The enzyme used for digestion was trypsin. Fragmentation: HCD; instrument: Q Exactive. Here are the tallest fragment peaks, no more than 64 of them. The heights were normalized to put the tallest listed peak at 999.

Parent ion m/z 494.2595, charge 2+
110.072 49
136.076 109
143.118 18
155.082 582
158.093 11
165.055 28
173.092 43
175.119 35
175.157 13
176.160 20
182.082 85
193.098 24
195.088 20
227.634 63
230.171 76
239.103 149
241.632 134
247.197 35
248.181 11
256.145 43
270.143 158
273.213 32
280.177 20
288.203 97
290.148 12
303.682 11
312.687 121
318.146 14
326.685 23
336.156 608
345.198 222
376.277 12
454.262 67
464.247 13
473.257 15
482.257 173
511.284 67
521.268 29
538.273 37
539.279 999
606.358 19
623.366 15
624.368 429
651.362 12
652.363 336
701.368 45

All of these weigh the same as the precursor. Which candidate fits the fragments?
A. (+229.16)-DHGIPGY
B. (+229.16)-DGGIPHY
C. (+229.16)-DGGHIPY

A fits best. Tally of matched b and y ions: 8 for A, 2 for B and 2 for C.

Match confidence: 98%
Annotated peaks: 539.279 (b3), 336.156 (y3), 155.082 (internal PG), 624.368 (a4), 652.363 (b4), 345.198 (b1), 482.257 (b2), 239.103 (y2), 136.076 (immonium Y), 182.082 (y1), 230.171 (cleaved tag), 454.262 (a2), 511.284 (a3), 110.072 (immonium H), 521.268 (b3-H2O), 326.685 (b4 2+), 195.088 (internal HG), 318.146 (y3-H2O), 464.247 (b2-H2O)